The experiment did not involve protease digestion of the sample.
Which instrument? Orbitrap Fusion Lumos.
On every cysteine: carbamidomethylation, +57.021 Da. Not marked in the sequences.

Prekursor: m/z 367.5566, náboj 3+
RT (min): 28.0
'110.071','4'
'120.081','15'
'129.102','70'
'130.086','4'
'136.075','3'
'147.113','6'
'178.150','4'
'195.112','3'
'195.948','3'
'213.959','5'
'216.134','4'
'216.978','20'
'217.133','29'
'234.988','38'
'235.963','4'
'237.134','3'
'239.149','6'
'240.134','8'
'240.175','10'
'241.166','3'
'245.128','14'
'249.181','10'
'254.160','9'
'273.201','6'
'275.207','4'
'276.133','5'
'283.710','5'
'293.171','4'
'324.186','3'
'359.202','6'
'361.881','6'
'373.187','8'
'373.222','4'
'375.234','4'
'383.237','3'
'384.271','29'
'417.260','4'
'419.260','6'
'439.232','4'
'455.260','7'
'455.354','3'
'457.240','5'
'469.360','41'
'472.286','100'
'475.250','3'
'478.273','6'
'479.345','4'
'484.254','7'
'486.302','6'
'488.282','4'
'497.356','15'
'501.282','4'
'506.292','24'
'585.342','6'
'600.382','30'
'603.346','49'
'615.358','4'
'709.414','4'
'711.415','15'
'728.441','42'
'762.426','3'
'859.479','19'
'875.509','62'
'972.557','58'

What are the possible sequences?
- KPFQKPRSL (0.99)

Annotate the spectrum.
120.081 is immonium F; 217.133 is internal PF-CO; 245.128 is internal PF; 254.160 is internal PR; 276.133 is internal FQ; 361.881 is precursor-NH3 3+; 373.187 is internal PFQ; 373.222 is b3; 375.234 is y3; 455.260 is y4-NH3; 472.286 is y4; 478.273 is y8-NH3 2+; 484.254 is b4-NH3; 501.282 is b4; 600.382 is y5; 711.415 is y6-NH3; 728.441 is y6; 875.509 is y7; 972.557 is y8
Probable co-eluting peptide: RVKLPSGSKK, 3+, precursor 367.24. Ions: 147.113 is y1; 275.207 is y2; 384.271 is b3; 419.260 is y4; 497.356 is b4; 506.292 is y5; 603.346 is y6